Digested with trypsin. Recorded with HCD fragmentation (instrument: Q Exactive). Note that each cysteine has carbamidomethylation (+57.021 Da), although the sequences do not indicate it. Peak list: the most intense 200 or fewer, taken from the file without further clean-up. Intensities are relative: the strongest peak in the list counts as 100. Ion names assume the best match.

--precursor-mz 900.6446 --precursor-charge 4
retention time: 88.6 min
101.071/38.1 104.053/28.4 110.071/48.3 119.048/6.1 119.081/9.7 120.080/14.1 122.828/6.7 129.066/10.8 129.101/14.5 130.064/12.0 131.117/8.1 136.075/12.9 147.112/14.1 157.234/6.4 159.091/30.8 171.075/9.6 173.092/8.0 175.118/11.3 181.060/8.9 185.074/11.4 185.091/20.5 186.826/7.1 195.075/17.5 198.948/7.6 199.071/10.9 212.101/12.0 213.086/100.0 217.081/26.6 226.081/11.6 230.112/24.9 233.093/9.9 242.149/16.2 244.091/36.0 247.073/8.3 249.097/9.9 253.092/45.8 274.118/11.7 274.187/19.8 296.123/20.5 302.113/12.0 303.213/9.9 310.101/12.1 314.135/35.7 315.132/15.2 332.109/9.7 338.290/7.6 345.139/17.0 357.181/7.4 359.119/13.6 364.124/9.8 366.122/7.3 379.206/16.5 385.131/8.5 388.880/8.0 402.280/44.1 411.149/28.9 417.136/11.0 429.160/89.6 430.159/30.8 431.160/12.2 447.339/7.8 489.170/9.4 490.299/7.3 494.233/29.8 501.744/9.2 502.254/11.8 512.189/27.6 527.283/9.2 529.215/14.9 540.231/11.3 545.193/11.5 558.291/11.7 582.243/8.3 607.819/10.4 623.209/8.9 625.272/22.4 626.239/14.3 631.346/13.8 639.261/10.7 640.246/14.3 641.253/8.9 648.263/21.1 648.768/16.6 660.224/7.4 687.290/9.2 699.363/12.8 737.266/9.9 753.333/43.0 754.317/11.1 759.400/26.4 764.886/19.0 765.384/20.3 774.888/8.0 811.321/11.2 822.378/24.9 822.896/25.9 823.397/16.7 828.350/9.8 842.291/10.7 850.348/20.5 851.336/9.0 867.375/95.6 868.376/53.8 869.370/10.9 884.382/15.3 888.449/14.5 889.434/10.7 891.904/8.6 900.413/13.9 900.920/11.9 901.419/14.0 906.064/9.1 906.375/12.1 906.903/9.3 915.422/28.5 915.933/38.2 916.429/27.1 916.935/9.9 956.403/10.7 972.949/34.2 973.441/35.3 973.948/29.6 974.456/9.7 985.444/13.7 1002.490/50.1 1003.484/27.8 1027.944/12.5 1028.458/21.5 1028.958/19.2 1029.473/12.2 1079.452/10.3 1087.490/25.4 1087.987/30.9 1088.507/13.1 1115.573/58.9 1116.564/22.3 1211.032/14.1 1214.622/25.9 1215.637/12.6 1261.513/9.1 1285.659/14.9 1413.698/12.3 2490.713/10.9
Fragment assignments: 101.07 [immonium Q], 104.05 [immonium M], 110.07 [immonium H], 129.10 [y1-H2O], 147.11 [y1], 159.09 [immonium W], 242.15 [b2], 296.12 [int(PDT-H2O)], 303.21 [y2], 314.14 [int(PDT)], 332.11 [int(DTD)], 345.14 [int(TQD)], 359.12 [int(DDQ)], 379.21 [b3], 402.28 [y3], 417.14 [int(DWD)], 429.16 [int(PDTD)], 430.16 [int(PDTD) isotope], 431.16 [int(PDTD) 2nd isotope], 489.17 [int(DMQN)], 494.23 [b4], 501.74 [y8^2], 512.19 [int(QHDM)], 540.23 [b9^2], 545.19 [int(QDWD)], 558.29 [y9^2], 582.24 [b10-NH3^2], 607.82 [y10^2], 625.27 [b5], 631.35 [y5], 639.26 [b11-H2O^2], 648.26 [b11^2], 648.77 [b11^2 isotope], 753.33 [b6], 759.40 [y6], 764.89 [y13^2], 765.38 [y13^2 isotope], 850.35 [b7-NH3], 867.38 [b7], 868.38 [b7 isotope], 888.45 [y7], 972.95 [y16^2], 1002.49 [y8], 1028.46 [y17-NH3^2], 1028.96 [y17-NH3^2 isotope], 1079.45 [b9], 1115.57 [y9]
Peptide call: IQHDMQNPDTDMTQDWDDQAVINEQNDVRK (firm, 99%)
Mods: none
Chemical formula: C147H227N45O57S2
Precursor mass error: -5.4 ppm
Share of listed intensity explained: 45%
Bond coverage: 19 of 29
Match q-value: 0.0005
Neutral mass: 3598.549 Da
Residues the ladder does not order: I1-Q2, P8-D9, T10-D11, M12-Q14, D15-D17, D18-A20, N26-D27